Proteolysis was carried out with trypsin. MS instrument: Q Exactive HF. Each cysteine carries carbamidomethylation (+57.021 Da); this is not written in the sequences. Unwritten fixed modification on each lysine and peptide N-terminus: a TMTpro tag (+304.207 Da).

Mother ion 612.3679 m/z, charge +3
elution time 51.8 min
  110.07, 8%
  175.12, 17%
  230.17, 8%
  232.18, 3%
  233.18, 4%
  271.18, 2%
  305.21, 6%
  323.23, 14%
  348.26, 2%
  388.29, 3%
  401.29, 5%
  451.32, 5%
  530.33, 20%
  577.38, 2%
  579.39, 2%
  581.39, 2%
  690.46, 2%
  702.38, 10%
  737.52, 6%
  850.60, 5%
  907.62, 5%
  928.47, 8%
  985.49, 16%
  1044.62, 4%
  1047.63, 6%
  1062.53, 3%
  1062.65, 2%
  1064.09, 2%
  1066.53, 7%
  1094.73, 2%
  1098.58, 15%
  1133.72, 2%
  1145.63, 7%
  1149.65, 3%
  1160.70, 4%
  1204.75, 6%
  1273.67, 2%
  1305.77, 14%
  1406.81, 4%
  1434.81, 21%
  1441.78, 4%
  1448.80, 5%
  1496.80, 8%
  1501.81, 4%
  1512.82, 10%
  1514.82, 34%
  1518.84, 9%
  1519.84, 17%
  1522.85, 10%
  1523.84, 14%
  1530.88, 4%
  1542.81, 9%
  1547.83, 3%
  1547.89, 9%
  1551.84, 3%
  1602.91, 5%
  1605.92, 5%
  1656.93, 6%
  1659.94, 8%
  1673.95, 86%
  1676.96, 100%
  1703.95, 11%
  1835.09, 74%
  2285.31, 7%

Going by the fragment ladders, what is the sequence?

The precursor at m/z 612.3679 with charge 3+ has a neutral mass of 1834.082 Da.

We read the y series from the C-terminus, starting from water plus a proton (19.018):
y1 175.12: +156.10 = R
y3 401.29: +226.17 = tentatively L/I + L/I
y4 530.33: +129.04 = E
y6 702.38: +172.05 = a gap that fits D + G (order open)
y8 928.47: +226.09 = a gap that fits E + P (order open)
y9 985.49: +57.02 = G
y10 1098.58: +113.09 = L/I
From the last y ion to the whole peptide (MH+): 736.51 = K(+304.21) with the terminal +304.21

We read the b series from the N-terminus, starting from a proton (1.007):
b1 737.52: +736.51 = K(+304.21) with the terminal +304.21
b2 850.60: +113.08 = L/I
b3 907.62: +57.02 = G
b5 1133.72: +226.10 = a gap that fits E + P (order open)
b7 1305.77: +172.05 = a gap that fits D + G (order open)
b8 1434.81: +129.04 = E
b9 1547.89: +113.08 = L/I
Spacing between the final b ion and MH+ minus water: 269.19 = a gap that fits L/I + R (order open)

Joining the ladders at b 1547.89 and y 175.12: 113.09 = L/I

These steps get as far as KLG[226.10][172.05]ELLR, leaving the gaps open. I and L are not distinguished.

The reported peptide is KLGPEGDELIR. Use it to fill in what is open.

226.10 Da is PE, whose residues add up to 226.095.
172.05 Da is GD, whose residues add up to 172.048.
The peptide's calculated mass is 1834.081 Da.

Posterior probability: 99%
Fragment matches:
- y1+, 175.12
- y3+, 401.29
- y4+, 530.33
- y6+, 702.38
- y8+, 928.47
- y9+, 985.49
- y10+, 1098.58
- b1+, 737.52
- b2+, 850.60
- b3+, 907.62
- b5+, 1133.72
- b7+, 1305.77
- b8+, 1434.81
- b9+, 1547.89
- y2-NH3+, 271.18
- a8+, 1406.81
- precursor+, 1835.09
- intact tag, 305.21